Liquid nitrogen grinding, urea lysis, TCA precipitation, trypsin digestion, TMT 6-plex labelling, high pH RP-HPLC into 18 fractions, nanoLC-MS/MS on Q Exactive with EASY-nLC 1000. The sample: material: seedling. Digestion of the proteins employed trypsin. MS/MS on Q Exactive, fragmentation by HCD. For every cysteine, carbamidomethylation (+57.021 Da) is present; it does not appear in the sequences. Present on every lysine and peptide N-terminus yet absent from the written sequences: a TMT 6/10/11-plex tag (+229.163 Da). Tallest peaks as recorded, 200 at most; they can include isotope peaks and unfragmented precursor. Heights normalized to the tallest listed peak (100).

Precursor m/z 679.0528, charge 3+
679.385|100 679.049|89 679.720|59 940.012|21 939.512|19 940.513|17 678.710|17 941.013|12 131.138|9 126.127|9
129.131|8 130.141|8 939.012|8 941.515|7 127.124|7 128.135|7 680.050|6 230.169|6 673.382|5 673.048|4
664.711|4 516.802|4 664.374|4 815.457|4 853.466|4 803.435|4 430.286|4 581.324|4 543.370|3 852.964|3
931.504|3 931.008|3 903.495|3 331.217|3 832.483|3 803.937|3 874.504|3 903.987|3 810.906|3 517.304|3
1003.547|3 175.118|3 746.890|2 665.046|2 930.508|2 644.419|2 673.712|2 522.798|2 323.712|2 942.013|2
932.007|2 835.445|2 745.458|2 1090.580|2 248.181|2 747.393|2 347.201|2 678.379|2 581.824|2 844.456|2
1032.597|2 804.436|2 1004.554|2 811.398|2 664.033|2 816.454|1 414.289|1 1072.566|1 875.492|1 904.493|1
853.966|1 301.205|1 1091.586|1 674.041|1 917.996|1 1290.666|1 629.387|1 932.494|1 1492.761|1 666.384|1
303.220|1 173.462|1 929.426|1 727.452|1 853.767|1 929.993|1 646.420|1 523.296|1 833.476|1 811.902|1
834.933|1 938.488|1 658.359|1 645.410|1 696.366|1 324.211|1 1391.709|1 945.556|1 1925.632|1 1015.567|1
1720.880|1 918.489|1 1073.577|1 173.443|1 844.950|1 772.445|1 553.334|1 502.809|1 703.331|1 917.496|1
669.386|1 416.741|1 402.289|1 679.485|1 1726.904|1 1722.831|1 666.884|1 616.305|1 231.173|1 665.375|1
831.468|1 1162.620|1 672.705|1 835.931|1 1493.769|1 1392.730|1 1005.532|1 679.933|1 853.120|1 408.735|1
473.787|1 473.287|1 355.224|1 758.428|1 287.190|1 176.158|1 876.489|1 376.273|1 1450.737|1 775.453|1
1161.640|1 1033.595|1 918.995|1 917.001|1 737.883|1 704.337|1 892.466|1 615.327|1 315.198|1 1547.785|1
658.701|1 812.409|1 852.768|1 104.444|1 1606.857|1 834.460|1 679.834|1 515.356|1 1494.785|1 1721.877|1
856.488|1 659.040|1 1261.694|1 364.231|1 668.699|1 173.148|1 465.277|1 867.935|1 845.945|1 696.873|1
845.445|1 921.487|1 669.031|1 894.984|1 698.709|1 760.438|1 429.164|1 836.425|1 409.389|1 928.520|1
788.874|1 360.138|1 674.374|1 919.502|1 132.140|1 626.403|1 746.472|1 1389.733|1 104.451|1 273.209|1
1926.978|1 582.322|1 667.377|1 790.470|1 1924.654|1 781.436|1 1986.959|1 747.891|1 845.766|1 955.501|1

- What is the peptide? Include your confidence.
    TVLTTEESIGENKR [secure, 99%]

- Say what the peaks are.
  679.385  precursor 3+ 13C
679.049  precursor 3+
679.720  precursor 3+ 13C2
131.138  reporter ion
126.127  reporter ion
129.131  reporter ion
130.141  reporter ion
127.124  reporter ion
128.135  reporter ion
680.050  precursor 3+ 13C3
230.169  intact tag
673.382  precursor-H2O 3+ 13C
673.048  precursor-H2O 3+
516.802  y7 2+
815.457  y5-NH3
853.466  y13 2+ 13C
803.435  y12 2+
430.286  b2
581.324  y8 2+
543.370  b3
852.964  y13 2+
931.504  b13 2+ 13C
931.008  b13 2+
331.217  b1
832.483  y5
803.937  y12 2+ 13C
874.504  b6
517.304  y7 2+ 13C
1003.547  b7
175.118  y1
746.890  y11 2+
644.419  b4
673.712  precursor-H2O 3+ 13C2
323.712  y3 2+
932.007  b13 2+ 13C2
745.458  b5
1090.580  b8
747.393  y11 2+ 13C
581.824  y8 2+ 13C
844.456  y13-NH3 2+
1032.597  y7
804.436  y12 2+ 13C2
1004.554  b7 13C
816.454  y5-NH3 13C
1072.566  b8-H2O
853.966  y13 2+ 13C2
1091.586  b8 13C
674.041  precursor-H2O 3+ 13C3
1290.666  y9
629.387  y3-NH3
1492.761  y11
303.220  a1
727.452  b5-H2O
646.420  y3
696.366  y10 2+
324.211  y3 2+ 13C
1391.709  y10
945.556  y6
1015.567  y7-NH3
1073.577  b8-H2O 13C
844.950  y13-NH3 2+ 13C
416.741  y5 2+
402.289  a2
231.173  intact tag 13C
1493.769  y11 13C
473.787  y6 2+ 13C
473.287  y6 2+
758.428  y4-NH3
775.453  y4
1161.640  y8
1033.595  y7 13C
737.883  y11-H2O 2+
315.198  y3-NH3 2+
515.356  y2-NH3
856.488  b6-H2O
845.945  y13-NH3 2+ 13C3
696.873  y10 2+ 13C
845.445  y13-NH3 2+ 13C2
360.138  internal TEE
132.140  reporter ion 13C
626.403  b4-H2O
1389.733  b11
582.322  y8 2+ 13C2
747.891  y11 2+ 13C2

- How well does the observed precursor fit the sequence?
  With a calculated m/z of 679.0527, the error comes to +0.1 ppm.

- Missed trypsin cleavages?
  1, C-terminal to K13.

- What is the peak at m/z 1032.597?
  m/z: 1032.597 | Ion: y7 | Description: the last 7 residues (SIGENKR), charge 1+